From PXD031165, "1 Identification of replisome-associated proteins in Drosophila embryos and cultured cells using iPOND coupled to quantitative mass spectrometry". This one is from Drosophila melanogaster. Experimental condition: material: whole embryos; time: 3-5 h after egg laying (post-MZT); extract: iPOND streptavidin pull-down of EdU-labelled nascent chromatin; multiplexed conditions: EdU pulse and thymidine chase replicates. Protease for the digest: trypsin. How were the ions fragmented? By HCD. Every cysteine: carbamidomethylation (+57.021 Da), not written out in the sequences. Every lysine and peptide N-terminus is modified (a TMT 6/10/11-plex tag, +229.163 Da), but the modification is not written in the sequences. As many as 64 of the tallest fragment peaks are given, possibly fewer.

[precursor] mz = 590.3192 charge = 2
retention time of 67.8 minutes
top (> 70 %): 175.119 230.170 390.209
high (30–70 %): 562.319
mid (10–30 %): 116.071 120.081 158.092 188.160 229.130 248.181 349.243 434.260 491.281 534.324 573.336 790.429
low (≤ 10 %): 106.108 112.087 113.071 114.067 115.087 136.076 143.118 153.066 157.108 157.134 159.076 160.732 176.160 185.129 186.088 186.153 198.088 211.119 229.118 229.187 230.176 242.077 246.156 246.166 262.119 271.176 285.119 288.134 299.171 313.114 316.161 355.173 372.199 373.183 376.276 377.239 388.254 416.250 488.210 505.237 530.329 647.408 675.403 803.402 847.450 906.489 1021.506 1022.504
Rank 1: FGGALDGSAR
ID confidence: 0.99
Molecular formula: C48[13C]4H83N14[15N]O16; Theoretical neutral mass: 1178.6247 Da; Error: -0.7 ppm; Share of listed intensity explained: 71%; Backbone bonds with an ion: 9 of 9; Neutral mass: 1178.624 Da; Order not shown by the fragments: none
Labelled peaks: 230.17 (whole tag), 175.12 (y_1), 390.21 (y_4), 562.32 (b_4), 158.09 (y_1-17), 534.32 (a_4), 491.28 (b_3), 790.43 (b_6), 434.26 (b_2), 120.08 (immonium F), 229.13 (y_2-17), 349.24 (a_1), 112.09 (immonium R-17), 675.40 (b_5), 186.09 (GGA internal), 377.24 (b_1), 416.25 (b_2-18), 373.18 (y_4-17), 246.16 (y_2), 847.45 (b_7), 488.21 (y_5-17), 372.20 (y_4-18), 316.16 (y_3-17), 803.40 (y_9), 157.11 (y_1-18), 647.41 (a_5), 229.12 (LD internal), 185.13 (AL internal), 159.08 (SA internal), 299.17 (GGAL internal), 505.24 (y_5), 157.13 (AL-28 internal)